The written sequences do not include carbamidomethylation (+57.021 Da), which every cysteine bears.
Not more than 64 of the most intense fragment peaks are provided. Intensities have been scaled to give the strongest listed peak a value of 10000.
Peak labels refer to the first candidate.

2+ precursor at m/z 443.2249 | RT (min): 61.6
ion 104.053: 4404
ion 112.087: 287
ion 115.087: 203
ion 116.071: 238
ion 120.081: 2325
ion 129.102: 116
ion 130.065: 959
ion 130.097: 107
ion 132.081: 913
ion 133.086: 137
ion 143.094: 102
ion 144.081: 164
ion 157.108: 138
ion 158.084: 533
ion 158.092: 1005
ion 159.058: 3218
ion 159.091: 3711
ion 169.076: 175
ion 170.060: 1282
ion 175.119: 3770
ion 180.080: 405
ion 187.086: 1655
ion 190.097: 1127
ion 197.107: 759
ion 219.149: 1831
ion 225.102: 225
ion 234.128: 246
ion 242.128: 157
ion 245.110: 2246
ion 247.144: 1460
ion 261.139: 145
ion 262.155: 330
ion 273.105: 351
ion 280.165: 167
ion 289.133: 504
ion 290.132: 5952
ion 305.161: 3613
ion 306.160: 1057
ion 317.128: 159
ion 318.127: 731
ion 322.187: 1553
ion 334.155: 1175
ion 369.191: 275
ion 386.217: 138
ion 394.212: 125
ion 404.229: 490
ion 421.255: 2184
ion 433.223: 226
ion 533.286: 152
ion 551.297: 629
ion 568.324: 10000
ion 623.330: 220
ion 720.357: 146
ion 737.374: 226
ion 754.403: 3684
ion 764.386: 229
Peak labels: [(175.119, "y1"), (322.187, "y2"), (421.255, "y3"), (568.324, "y4"), (754.403, "y5"), (318.127, "b2"), (157.108, "y1-H2O"), (158.092, "y1-NH3"), (305.161, "y2-NH3"), (404.229, "y3-NH3"), (551.297, "y4-NH3"), (737.374, "y5-NH3"), (369.191, "y5-NH3++"), (290.132, "a2"), (219.149, "int FV-CO"), (247.144, "int FV"), (306.160, "int WF-CO"), (334.155, "int WF"), (394.212, "int FVF"), (433.223, "int WFV"), (104.053, "immonium M"), (112.087, "immonium R-NH3"), (120.081, "immonium F"), (159.091, "immonium W")]
Candidates, best first:
1. MWFVFR | high
Modifications: none | Formula: C45H60N10O7S | Error: -1.7 ppm | Share of listed intensity explained: 74% | Bonds covered: 5 of 5 | Taxon: Homo sapiens | Order taken from the database: none

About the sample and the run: Organism of origin: Homo sapiens. Experimental condition: clinical group: histologically normal; time: adult; material: kidney; extract: SDS-PAGE gel protein fractionation; method: gel fractionation, LTQ Orbitrap Velos; fraction: 23. Digested with trypsin. Acquired with HCD fragmentation.